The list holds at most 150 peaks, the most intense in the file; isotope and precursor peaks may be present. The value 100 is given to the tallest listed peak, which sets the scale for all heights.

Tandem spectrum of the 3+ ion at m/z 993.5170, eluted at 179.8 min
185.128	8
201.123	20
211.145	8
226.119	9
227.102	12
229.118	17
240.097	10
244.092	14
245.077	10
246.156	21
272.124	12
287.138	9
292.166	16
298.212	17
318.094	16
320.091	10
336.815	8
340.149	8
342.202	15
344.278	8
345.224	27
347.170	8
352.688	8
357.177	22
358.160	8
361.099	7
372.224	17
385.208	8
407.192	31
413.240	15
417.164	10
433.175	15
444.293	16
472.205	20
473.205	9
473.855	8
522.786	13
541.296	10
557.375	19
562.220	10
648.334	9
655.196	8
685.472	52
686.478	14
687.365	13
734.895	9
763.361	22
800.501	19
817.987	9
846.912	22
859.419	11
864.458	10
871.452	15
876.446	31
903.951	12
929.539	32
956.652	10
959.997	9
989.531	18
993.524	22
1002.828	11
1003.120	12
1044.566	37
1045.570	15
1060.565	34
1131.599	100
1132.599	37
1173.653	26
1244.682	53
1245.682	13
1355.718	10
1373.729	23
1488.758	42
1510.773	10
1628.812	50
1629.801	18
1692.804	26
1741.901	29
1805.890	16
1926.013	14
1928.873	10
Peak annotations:
185.128	IA internal
201.123	LS internal
229.118	DL internal
244.092	QD internal
245.077	DE internal
246.156	y2
292.166	b2
298.212	IIA internal
320.091	GM[Oxidation]D internal
340.149	DEL-H2O internal
342.202	DII internal
345.224	y3
357.177	DLQ internal
358.160	DEL internal
407.192	b3
413.240	DIIA internal
433.175	LGM[Oxidation]D internal
444.293	y4
472.205	DLQD internal
473.205	DLQD internal M+1
522.786	y9++
557.375	y5
648.334	b5
685.472	y6
686.478	y6 M+1
687.365	y12++
763.361	b6
800.501	y7
846.912	y15++
859.419	b7-NH3
876.446	b7
929.539	y8
959.997	y17++
989.531	b8
1044.566	y9
1045.570	y9 M+1
1060.565	b9
1131.599	y10
1132.599	y10 M+1
1173.653	b10
1244.682	y11
1245.682	y11 M+1
1355.718	y12-H2O
1373.729	y12
1488.758	y13
1628.812	y15-CH4SO
1692.804	y15
1741.901	y16-CH4SO
1805.890	y16
1926.013	y18-CH4SO
Possible sequences:
1) YKDLQDIIAILGM[Oxidation]DELSDEDKLVVAR [firm]
Error: -0.9 ppm | Intensity explained: 77% | Backbone bonds with an ion: 21 of 25 | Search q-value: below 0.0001 | Organism: Chlorobaculum tepidum | Order not fixed by the main ion series: Y1-K2, L4-Q5, G12-M13, A25-R26

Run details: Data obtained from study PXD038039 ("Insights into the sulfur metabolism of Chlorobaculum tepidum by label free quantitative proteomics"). Taxon: Chlorobaculum tepidum TLS. Sample conditions: material: whole cell lysate; time: 40 hours post incubation. The peptides come from proteins digested with trypsin. The fragmentation method was HCD.